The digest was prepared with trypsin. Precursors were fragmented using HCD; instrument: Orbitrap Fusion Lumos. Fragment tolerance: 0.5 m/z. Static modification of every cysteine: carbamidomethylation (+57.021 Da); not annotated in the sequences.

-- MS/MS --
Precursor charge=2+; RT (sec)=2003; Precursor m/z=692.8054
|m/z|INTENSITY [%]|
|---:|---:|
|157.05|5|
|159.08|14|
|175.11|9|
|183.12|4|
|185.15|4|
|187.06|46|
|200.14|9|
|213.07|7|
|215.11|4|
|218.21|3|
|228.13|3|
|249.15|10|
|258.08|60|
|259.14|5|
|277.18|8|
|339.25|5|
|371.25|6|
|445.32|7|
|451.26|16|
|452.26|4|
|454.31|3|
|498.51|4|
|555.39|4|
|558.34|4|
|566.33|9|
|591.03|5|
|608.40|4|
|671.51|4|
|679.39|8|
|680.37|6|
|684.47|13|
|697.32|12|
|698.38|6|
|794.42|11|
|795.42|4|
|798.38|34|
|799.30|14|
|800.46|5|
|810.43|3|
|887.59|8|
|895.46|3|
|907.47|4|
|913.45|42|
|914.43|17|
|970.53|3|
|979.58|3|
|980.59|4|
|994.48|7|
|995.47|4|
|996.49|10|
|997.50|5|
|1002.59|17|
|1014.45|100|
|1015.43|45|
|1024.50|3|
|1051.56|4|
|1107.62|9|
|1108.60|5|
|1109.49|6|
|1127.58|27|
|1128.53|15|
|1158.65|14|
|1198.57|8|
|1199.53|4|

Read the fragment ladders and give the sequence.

Precursor m/z = 692.8054, charge = 2+, neutral mass = 1383.596 Da.

y series, reading in from the C-terminus, initial value water plus a proton (19.018):
y1 175.11: +156.09 = R
y3 451.26: +276.15 = perhaps E + F, or E + M(+15.99), or L/I + Y (order unknown)
y4 566.33: +115.07 = D
y5 697.32: +130.99 = M
y6 798.38: +101.06 = T
y7 913.45: +115.07 = D
y8 1014.45: +101.00 = T
y9 1127.58: +113.13 = L/I
y10 1198.57: +70.99 = A
Mass difference, last y ion to MH+: 186.03 = perhaps W, or A + D, or E + G, or S + V (order unknown)

b series | from N-terminus | start H+ (1.007):
b? 187.06: +186.05 = perhaps W, or A + D, or E + G, or S + V (order unknown)
b? 258.08: +71.02 = A
b? 371.25: +113.17 = L/I

Sequence with mass gaps: <gap 186.05>ALTDTMD<gap 276.15>R. Each L may be isoleucine.

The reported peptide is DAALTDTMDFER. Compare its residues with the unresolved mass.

186.05 = DA (calculated 186.064)
276.15 = FE (calculated 276.111)
Calculated mass 1383.598 Da; observed 1383.596 Da.

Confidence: 0.99
Ions assigned:
ion	m/z
y1-H2O	157.05
a2	159.08
y1	175.11
b2	187.06
b3	258.08
b4	371.25
y3	451.26
y3 isotope	452.26
b5-H2O	454.31
y4	566.33
y5-H2O	679.39
y5	697.32
y5 isotope	698.38
y6	798.38
y6 isotope	799.30
y7-H2O	895.46
y7	913.45
y7 isotope	914.43
y8-H2O	996.49
y8	1014.45
y8 isotope	1015.43
y9-H2O	1109.49
y9	1127.58
y9 isotope	1128.53
y10	1198.57
y10 isotope	1199.53